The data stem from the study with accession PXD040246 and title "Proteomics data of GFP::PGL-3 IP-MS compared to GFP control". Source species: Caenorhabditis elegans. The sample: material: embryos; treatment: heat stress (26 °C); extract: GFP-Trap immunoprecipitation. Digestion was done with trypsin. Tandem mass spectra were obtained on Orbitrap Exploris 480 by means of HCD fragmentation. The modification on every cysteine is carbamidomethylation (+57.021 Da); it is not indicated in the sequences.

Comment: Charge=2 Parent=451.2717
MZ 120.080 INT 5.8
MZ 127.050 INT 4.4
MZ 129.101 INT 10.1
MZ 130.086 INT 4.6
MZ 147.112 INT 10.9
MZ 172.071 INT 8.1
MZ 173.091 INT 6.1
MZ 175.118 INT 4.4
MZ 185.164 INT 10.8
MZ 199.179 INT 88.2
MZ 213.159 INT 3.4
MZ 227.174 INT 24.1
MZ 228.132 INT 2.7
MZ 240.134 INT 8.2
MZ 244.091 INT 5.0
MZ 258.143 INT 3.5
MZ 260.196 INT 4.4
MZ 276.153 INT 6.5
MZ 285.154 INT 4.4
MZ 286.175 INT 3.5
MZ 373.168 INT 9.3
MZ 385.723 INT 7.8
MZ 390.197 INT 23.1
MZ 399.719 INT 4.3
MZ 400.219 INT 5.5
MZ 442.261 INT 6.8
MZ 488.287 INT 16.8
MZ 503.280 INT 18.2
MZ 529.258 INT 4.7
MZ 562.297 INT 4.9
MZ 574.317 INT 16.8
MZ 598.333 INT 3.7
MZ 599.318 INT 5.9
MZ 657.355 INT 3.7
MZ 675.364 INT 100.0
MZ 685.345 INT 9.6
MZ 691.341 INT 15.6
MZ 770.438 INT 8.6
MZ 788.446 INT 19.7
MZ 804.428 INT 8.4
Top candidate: LLTAINEK [very strong]
Modifications: none | Calculated monoisotopic mass: 900.5280 Da | Mass error: +0.9 ppm | Intensity explained: 75% | Bond coverage: 7 of 7 | Protein match: E3 ubiquitin-protein ligase hecd-1 (hecd-1, V6CLA2) | Organism: Caenorhabditis elegans
Labelled peaks: y1-H2O 129.101 | y1-NH3 130.086 | y1 147.112 | TA internal 173.091 | a2 199.179 | b2 227.174 | IN internal 228.132 | NE internal 244.091 | y2-H2O 258.143 | y2 276.153 | LTA internal 286.175 | y3-NH3 373.168 | y7-H2O 2+ 385.723 | y3 390.197 | TAIN internal 400.219 | parent-H2O 2+ 442.261 | y4 503.280 | y5 574.317 | y6-H2O 657.355 | y6 675.364 | y7-H2O 770.438 | y7 788.446